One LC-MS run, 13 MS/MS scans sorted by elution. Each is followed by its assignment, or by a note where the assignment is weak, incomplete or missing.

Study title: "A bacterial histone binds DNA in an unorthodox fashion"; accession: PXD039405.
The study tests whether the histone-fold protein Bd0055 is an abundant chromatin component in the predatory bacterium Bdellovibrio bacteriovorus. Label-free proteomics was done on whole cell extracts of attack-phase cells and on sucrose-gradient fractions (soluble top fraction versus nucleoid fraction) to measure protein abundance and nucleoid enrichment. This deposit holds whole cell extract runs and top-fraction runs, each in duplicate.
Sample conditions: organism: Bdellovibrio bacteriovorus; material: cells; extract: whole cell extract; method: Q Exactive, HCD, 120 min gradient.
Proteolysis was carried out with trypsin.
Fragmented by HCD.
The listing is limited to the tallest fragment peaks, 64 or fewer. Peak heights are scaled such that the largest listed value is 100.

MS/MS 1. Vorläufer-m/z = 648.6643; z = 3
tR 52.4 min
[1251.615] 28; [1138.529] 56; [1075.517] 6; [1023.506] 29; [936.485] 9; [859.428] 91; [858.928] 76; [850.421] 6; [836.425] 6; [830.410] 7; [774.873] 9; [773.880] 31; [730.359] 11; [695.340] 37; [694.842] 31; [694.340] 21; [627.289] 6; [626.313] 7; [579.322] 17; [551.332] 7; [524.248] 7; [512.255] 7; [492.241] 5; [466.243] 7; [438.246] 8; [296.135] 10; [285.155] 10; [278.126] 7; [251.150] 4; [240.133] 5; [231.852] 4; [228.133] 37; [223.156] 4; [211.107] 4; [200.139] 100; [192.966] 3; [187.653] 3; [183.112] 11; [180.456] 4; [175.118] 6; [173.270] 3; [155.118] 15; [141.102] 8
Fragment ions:
175.118 → y1
492.241 → y4
694.340 → y6
936.485 → y8
1023.506 → y9
512.255 → y9(2+)
1138.529 → y10
1251.615 → y11
626.313 → y11(2+)
694.842 → y12(2+)
730.359 → y13(2+)
773.880 → y14(2+)
830.410 → y15(2+)
858.928 → y16(2+)
228.133 → b2
285.155 → b3
850.421 → y16-17(2+)
211.107 → b2-17
200.139 → a2
223.156 → int(HI-28)
251.150 → int(HI)
278.126 → int(SAH-18)
296.135 → int(SAH)
695.340 → y12(2+) isotope
859.428 → y16(2+) isotope
Top candidate: NIGISAHIDSGK(cam)TTTSER (prob. 75%)

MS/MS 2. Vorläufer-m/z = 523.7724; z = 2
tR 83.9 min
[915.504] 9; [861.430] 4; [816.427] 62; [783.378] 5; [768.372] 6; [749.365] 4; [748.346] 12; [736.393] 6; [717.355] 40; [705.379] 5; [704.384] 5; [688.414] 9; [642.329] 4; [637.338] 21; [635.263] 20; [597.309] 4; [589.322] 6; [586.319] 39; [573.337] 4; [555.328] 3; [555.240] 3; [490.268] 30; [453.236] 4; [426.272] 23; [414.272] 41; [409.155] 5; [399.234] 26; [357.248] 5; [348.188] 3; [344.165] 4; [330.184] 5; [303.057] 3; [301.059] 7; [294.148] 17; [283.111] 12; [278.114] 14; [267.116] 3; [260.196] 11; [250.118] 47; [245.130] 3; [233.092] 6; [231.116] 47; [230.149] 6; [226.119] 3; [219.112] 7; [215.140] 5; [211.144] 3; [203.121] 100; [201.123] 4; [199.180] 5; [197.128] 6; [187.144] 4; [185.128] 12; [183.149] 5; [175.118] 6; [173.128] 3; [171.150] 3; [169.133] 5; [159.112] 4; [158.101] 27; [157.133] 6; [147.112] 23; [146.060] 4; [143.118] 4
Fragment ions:
147.112 → y1
260.196 → y2
357.248 → y3
414.272 → y4
586.319 → y6
717.355 → y7
816.427 → y8
915.504 → y9
231.116 → b2
330.184 → b3
203.121 → a2
183.149 → int(PL-28)
211.144 → int(PL)
Top candidate: MVVMGN(deam)GPLK (prob. 98%)
Molecular formula: C45H79N11O13S2
Error: +0.2 ppm
Explained intensity: 47%
Source protein: UDP-N-acetylglucosamine 1-carboxyvinyltransferase (murA, Q6MRK7)
Stretches of unproven order: G5-N6

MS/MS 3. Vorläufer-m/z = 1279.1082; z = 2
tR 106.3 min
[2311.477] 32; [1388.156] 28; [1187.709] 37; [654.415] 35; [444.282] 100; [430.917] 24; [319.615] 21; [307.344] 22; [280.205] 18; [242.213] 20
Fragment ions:
444.282 → y4
654.415 → y6
1187.709 → y10
Top candidate: SFSGADC(cam)NATNNEPIWHPIPSIK as its M+2 isotope (prob. 60%)

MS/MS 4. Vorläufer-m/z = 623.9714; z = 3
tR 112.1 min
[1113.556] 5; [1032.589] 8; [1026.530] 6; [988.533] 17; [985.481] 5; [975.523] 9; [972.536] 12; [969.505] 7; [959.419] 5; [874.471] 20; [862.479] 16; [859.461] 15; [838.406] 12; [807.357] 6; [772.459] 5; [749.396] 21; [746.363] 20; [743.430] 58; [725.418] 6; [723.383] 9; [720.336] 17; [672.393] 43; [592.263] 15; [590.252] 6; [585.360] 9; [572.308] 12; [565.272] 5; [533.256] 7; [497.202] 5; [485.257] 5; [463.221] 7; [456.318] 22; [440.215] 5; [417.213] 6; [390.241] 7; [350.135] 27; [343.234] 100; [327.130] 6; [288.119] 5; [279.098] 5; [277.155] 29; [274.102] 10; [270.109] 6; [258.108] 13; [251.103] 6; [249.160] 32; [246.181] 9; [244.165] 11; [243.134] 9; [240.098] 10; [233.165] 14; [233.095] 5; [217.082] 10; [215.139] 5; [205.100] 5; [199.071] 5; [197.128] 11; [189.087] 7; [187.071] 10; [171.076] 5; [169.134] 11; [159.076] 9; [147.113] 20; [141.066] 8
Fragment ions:
147.113 → y1
246.181 → y2
343.234 → y3
456.318 → y4
585.360 → y5
672.393 → y6
743.430 → y7
874.471 → y8
975.523 → y9
187.071 → b2
350.135 → b3
463.221 → b4
592.263 → b5
807.357 → b7
725.418 → y7-18
159.076 → a2
169.134 → int(PV-28)
171.076 → int(ST-18)
189.087 → int(ST)
197.128 → int(PV)
199.071 → int(SE-18)
205.100 → int(TM-28)
215.139 → int(LE-28)
217.082 → int(SE)
233.095 → int(TM)
240.098 → int(EQ-18)
243.134 → int(LE)
249.160 → int(YL-28)
251.103 → int(DY-28)
258.108 → int(EQ)
270.109 → int(ASE-18)
277.155 → int(YL)
279.098 → int(DY)
288.119 → int(ASE)
Top candidate: ADYLEQSSTMASEIPVK as its M+1 isotope (prob. 99%)
Molecular formula: C80H129N19O30S
Explained intensity: 66%
Stretches of unproven order: A1-D2, Q6-S7

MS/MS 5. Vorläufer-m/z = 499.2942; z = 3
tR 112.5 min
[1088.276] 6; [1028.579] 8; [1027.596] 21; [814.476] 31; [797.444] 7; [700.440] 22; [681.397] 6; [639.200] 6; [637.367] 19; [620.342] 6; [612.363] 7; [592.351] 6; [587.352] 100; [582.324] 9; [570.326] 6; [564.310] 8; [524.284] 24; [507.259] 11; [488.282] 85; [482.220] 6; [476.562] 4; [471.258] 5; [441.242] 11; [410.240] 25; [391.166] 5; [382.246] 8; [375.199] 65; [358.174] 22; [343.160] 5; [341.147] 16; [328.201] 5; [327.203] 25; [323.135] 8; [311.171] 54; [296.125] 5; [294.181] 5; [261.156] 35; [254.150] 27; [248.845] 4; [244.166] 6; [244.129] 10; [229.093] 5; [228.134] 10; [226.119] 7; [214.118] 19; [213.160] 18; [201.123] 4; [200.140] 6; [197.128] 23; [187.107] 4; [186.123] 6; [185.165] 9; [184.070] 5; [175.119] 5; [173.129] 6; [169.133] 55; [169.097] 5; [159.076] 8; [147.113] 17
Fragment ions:
147.113 → y1
261.156 → y2
375.199 → y3
488.282 → y4
587.352 → y5
294.181 → y5(2+)
700.440 → y6
814.476 → y7
1027.596 → y9
612.363 → y11(2+)
159.076 → b2
582.324 → b6
681.397 → b7
244.129 → y2-17
358.174 → y3-17
471.258 → y4-17
570.326 → y5-17
797.444 → y7-17
254.150 → b3-18
564.310 → b6-18
244.166 → a3
169.133 → int(PV-28)
173.129 → int(SL-28)
185.165 → int(IV-28)
186.123 → int(VN-28)
197.128 → int(PV)
200.140 → int(NI-28)
201.123 → int(SL)
213.160 → int(IV)
214.118 → int(VN)
228.134 → int(NI)
229.093 → int(NN)
311.171 → int(PVN)
327.203 → int(VNI)
410.240 → int(PVNV)
524.284 → int(PVNVN)
637.367 → int(PVNVNI)
Top candidate: ASLPVNVNIVINNK as its M+1 isotope (prob. 99%)
Molecular formula: C66H115N19O20
Explained intensity: 85%
Source protein: L-glutamate gamma-semialdehyde dehydrogenase (B9G79_12515, A0A1Z3NA48)
Stretches of unproven order: A1-S2, P4-V5

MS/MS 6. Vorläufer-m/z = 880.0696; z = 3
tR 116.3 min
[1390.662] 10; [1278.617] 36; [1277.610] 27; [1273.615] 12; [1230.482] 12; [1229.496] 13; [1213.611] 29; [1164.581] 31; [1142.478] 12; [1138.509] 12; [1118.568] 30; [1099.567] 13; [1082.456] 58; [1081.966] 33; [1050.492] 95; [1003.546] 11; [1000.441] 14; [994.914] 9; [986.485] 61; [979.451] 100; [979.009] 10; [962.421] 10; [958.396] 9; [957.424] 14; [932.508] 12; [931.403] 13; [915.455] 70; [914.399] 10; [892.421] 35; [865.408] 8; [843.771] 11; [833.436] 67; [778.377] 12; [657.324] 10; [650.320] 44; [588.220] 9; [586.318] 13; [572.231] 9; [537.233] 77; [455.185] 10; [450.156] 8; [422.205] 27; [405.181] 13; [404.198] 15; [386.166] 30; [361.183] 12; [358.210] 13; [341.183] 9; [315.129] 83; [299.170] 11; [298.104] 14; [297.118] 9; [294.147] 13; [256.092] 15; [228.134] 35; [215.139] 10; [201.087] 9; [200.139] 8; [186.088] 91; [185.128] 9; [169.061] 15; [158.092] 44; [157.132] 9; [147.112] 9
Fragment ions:
147.112 → y1
294.147 → y2
422.205 → y3
537.233 → y4
650.320 → y5
778.377 → y6
892.421 → y7
979.451 → y8
1050.492 → y9
1277.610 → y11
186.088 → b2
315.129 → b3
386.166 → b4
931.403 → b9
358.210 → y3-64
404.198 → y3-18
405.181 → y3-17
586.318 → y5-64
915.455 → y8-64
962.421 → y8-17
986.485 → y9-64
1099.567 → y10-64
1213.611 → y11-64
169.061 → b2-17
297.118 → b3-18
298.104 → b3-17
455.185 → b5-18
1229.496 → b12-18
1230.482 → b12-17
158.092 → a2
157.132 → int(LA-28)
185.128 → int(LA)
200.139 → int(LN-28)
201.087 → int(AE)
228.134 → int(LN)
299.170 → int(NLA)
1278.617 → y11 isotope
Top candidate: NAEASTDELNDSLNLASNQLDQM(ox)K as its M+1 isotope (prob. 95%)
Molecular formula: C105H173N31O46S
Explained intensity: 71%
Source protein: Uncharacterized protein (Bd0161, Q6MRC7)
Stretches of unproven order: N1-A2, S5-L9, N10-L13, N14-L15

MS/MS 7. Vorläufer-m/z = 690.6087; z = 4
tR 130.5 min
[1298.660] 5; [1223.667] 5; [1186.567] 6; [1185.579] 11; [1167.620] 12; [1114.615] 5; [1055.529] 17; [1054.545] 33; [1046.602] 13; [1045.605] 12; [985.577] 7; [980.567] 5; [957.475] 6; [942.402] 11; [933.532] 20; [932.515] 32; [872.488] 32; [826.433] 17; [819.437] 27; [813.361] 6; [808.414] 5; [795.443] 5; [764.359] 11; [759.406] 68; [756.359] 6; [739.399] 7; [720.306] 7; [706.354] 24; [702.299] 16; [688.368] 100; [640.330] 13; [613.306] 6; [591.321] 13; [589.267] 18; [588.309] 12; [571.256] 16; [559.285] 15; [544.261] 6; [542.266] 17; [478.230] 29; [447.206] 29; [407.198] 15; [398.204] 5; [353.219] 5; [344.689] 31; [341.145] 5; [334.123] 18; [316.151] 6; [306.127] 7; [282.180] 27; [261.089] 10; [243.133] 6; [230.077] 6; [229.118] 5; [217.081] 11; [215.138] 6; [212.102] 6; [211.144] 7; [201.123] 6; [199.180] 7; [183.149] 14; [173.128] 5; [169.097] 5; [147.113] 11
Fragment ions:
147.113 → y1
407.198 → y3
478.230 → y4
591.321 → y5
688.368 → y6
344.689 → y6(2+)
759.406 → y7
872.488 → y8
985.577 → y9
1114.615 → y10
589.267 → b6
720.306 → b7
212.102 → b3-18
341.145 → b4-18
571.256 → b6-18
702.299 → b7-18
764.359 → b15-18(2+)
1167.620 → b23-18(2+)
169.097 → int(AP)
183.149 → int(PI-28)
201.123 → int(EV-28)
211.144 → int(PI)
215.138 → int(IE-28)
229.118 → int(EV)
243.133 → int(IE)
261.089 → int(EM)
282.180 → int(IAP)
316.151 → int(EVS)
353.219 → int(APIA)
398.204 → int(PGDK)
542.266 → int(PIAME)
640.330 → int(PGDKIE)
Top candidate: AGTEMVMPGDKIEVSVELIAPIAMEK as its M+1 isotope (prob. 90%)
Molecular formula: C120H204N28O39S3
Explained intensity: 57%
Source protein: Elongation factor Tu (tuf, Q6MJ00)
Stretches of unproven order: A1-V6, P8-V16, M24-E25

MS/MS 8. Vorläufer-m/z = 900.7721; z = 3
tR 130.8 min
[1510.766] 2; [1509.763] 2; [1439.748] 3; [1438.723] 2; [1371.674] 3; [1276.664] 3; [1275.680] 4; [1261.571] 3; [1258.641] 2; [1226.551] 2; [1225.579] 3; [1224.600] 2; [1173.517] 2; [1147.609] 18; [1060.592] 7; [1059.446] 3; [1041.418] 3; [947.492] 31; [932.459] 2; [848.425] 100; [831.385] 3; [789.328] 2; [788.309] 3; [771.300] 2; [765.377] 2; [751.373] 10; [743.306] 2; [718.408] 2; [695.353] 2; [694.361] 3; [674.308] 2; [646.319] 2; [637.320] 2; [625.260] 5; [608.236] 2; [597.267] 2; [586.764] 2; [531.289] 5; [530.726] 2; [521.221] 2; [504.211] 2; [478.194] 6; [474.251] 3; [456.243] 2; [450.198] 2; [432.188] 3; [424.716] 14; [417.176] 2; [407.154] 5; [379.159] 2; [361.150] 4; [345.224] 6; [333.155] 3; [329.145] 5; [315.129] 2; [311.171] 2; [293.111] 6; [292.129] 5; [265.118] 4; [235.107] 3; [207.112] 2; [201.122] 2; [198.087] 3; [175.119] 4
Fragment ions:
175.119 → y1
345.224 → y3
531.289 → y5
751.373 → y7
848.425 → y8
424.716 → y8(2+)
947.492 → y9
474.251 → y9(2+)
1147.609 → y11
1275.680 → y12
1438.723 → y13
1509.763 → y14
293.111 → b2
407.154 → b3
478.194 → b4
625.260 → b5
1261.571 → b11
1258.641 → y12-17
608.236 → b5-17
771.300 → b6-17
1059.446 → b9-18
1173.517 → b10-17
265.118 → a2
379.159 → a3
450.198 → a4
597.267 → a5
201.122 → int(SI)
207.112 → int(AY-28)
235.107 → int(AY)
292.129 → int(YQ)
315.129 → int(ENA)
333.155 → int(NAF)
504.211 → int(PGYGE)
1510.766 → y14 isotope
Top candidate: YENAFYSTTIAYQSIVPGYGEGLR as its M+1 isotope (prob. 99%)
Molecular formula: C124H179N29O39
Explained intensity: 77%
Source protein: Porin (Bd0425, Q6MQN6)
Stretches of unproven order: Y1-E2, Y6-I10, S14-I15, G18-Y19, G20-E21, G22-L23

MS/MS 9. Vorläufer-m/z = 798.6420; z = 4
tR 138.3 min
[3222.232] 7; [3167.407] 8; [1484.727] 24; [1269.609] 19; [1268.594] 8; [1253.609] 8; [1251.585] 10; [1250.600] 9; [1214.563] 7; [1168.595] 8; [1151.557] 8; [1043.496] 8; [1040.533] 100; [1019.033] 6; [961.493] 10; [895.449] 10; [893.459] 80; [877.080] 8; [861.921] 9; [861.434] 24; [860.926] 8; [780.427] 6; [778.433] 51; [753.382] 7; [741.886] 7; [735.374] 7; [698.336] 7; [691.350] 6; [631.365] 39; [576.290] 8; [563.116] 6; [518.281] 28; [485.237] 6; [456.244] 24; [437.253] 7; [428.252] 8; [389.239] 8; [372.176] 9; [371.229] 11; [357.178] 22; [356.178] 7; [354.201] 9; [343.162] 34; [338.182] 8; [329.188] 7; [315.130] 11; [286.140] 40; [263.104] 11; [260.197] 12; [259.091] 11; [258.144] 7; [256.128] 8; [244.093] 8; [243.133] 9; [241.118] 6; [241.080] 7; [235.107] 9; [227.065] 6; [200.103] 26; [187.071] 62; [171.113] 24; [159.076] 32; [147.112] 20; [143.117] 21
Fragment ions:
147.112 → y1
260.197 → y2
389.239 → y3
518.281 → y4
631.365 → y5
778.433 → y6
893.459 → y7
1040.533 → y8
1168.595 → y9
1484.727 → y12
860.926 → y14(2+)
1268.594 → y21(2+)
187.071 → b2
286.140 → b3
343.162 → b4
456.244 → b5
371.229 → y3-18
1151.557 → y9-17
576.290 → y9-17(2+)
159.076 → a2
258.144 → a3
428.252 → a5
143.117 → int(AV-28)
171.113 → int(AV)
200.103 → int(AQ)
235.107 → int(FD-28)
241.080 → int(EE-18)
243.133 → int(EI)
244.093 → int(QD)
259.091 → int(EE)
263.104 → int(FD)
315.130 → int(AQD)
338.182 → int(TVH)
372.176 → int(EEI)
437.253 → int(TVHV)
861.434 → y14(2+) isotope
Top candidate: DAVGLAQDEEEITVHVSQTQFDFLEELK as its M+1 isotope (prob. 99%)
Molecular formula: C140H216N34O51
Explained intensity: 77%
Source protein: Flagellar assembly protein FliH (fliH, Q6MHY2)
Stretches of unproven order: D1-A2, A6-Q7, D8-V14, H15-V16, S17-T19

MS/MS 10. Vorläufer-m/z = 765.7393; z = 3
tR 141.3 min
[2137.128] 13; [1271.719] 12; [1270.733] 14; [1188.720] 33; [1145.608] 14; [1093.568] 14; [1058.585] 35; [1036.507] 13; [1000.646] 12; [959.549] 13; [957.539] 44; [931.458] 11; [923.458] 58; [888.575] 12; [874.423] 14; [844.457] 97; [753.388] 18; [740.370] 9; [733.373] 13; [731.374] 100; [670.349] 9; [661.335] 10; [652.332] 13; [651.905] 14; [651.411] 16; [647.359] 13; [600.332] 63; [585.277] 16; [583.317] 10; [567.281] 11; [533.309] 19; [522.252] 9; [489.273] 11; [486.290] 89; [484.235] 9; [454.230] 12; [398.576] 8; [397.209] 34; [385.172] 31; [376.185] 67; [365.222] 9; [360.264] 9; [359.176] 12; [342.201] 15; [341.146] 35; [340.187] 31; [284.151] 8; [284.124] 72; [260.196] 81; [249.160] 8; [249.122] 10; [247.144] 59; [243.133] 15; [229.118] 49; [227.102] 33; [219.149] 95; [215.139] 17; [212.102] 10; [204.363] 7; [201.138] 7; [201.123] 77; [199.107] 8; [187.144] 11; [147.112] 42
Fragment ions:
147.112 → y1
260.196 → y2
486.290 → y4
600.332 → y5
731.374 → y6
844.457 → y7
957.539 → y8
1058.585 → y9
247.144 → b2
376.185 → b3
489.273 → b4
652.332 → b5
219.149 → a2
187.144 → int(TL-28)
199.107 → int(TP)
201.123 → int(LS)
212.102 → int(NP)
215.139 → int(TL)
227.102 → int(PE)
229.118 → int(VE)
243.133 → int(EL)
284.124 → int(PAD)
340.187 → int(PEL)
341.146 → int(NPE)
342.201 → int(VEL)
359.176 → int(LMN)
385.172 → int(TPAD)
397.209 → int(PADL)
454.230 → int(NPEL)
484.235 → int(PADLS)
Top candidate: FVELYTPADLSTLLMNPELK as its M+1 isotope (prob. 99%)
Molecular formula: C106H168N22O32S
Explained intensity: 73%
Source protein: UDP-N-acetylenolpyruvoylglucosamine reductase (murB, P61433)
Stretches of unproven order: F1-V2, T6-S11, P17-E18

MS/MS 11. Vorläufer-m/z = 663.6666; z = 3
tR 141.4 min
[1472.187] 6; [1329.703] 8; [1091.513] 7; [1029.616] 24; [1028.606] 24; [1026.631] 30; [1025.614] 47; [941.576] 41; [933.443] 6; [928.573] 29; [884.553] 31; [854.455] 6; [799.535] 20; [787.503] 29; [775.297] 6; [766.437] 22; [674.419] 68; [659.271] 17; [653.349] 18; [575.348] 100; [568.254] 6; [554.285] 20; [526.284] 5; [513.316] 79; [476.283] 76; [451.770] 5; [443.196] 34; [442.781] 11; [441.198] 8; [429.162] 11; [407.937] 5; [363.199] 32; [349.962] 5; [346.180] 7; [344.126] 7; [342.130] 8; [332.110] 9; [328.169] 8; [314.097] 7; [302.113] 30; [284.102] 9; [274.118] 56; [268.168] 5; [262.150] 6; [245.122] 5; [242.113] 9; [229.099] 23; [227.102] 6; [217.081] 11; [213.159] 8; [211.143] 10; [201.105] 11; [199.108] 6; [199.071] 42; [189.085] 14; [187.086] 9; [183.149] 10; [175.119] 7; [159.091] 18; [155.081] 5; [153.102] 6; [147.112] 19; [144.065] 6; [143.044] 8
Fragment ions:
175.119 → y1
262.150 → y2
363.199 → y3
476.283 → y4
575.348 → y5
674.419 → y6
787.503 → y7
884.553 → y8
442.781 → y8(2+)
941.576 → y9
1028.606 → y10
1329.703 → y12
217.081 → b2
332.110 → b3
429.162 → b4
659.271 → b6
245.122 → y2-17
199.071 → b2-18
314.097 → b3-18
189.085 → a2
155.081 → int(GP)
183.149 → int(PL-28)
201.105 → int(PM-28)
211.143 → int(PL)
213.159 → int(LV)
229.099 → int(PM)
242.113 → int(SGP)
274.118 → int(WS)
302.113 → int(DW)
328.169 → int(PMV)
344.126 → int(DPM)
443.196 → int(DPMV)
159.091 → imm W
1029.616 → y10 isotope
Top candidate: DTDPMVDWSGPLVVLTSR as its M+1 isotope (prob. 99%)
Molecular formula: C87H138N22O29S
Explained intensity: 66%
Source protein: Tail-specific protease (prc, Q6MP94)
Stretches of unproven order: D1-T2, M5-V6, D7-W8

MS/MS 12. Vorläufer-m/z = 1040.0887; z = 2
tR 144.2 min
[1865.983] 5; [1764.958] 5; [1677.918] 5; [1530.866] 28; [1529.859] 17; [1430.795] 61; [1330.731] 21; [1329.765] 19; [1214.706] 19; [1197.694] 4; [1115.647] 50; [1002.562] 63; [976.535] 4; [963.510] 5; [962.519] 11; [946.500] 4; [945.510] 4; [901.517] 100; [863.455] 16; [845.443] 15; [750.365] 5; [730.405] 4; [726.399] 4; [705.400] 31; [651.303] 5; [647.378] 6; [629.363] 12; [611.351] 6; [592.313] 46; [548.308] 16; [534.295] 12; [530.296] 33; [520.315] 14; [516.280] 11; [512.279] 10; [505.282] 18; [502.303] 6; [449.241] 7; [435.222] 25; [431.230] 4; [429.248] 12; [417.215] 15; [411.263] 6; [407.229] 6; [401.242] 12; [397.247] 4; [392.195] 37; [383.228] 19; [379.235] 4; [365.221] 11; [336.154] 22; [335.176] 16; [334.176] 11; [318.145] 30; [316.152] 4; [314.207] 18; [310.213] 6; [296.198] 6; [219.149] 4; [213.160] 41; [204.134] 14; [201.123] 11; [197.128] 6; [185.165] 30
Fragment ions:
204.134 → y2
335.176 → y3
392.195 → y4
505.282 → y5
592.313 → y6
705.400 → y7
901.517 → y9
1002.562 → y10
1115.647 → y11
1214.706 → y12
1430.795 → y14
1529.859 → y15
213.160 → b2
314.207 → b3
401.242 → b4
548.308 → b5
647.378 → b6
863.455 → b8
962.519 → b9
318.145 → y3-17
1197.694 → y12-17
296.198 → b3-18
383.228 → b4-18
530.296 → b5-18
629.363 → b6-18
730.405 → b7-18
845.443 → b8-18
185.165 → a2
520.315 → a5
197.128 → int(PV)
201.123 → int(VT)
310.213 → int(PVL)
316.152 → int(VTD)
334.176 → int(SFV)
336.154 → int(TSF)
397.247 → int(PVLS)
411.263 → int(VLTP)
435.222 → int(VTSF)
1530.866 → y15 isotope
Top candidate: IVTSFVTDVLTPVLSLGMGK as its M+2 isotope (prob. 99%)
Molecular formula: C95H161N21O28S
Explained intensity: 82%
Source protein: Large-conductance mechanosensitive channel (mscL, Q6MRC6)
Stretches of unproven order: I1-V2, T7-D8, P12-V13, G19-K20

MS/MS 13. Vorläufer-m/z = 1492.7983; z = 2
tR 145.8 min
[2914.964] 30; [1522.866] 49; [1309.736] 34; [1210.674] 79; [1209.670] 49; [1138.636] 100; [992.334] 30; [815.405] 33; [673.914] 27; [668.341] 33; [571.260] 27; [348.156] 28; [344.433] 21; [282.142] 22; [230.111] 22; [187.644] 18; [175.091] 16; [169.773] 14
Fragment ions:
668.341 → y6
815.405 → y7
1138.636 → y10
1209.670 → y11
1522.866 → y14
348.156 → int(PSY)
1210.674 → y11 isotope
Top candidate: LSPTTPSYIVESDATIVAPLIFAYVMGK as its M+1 isotope (prob. 60%)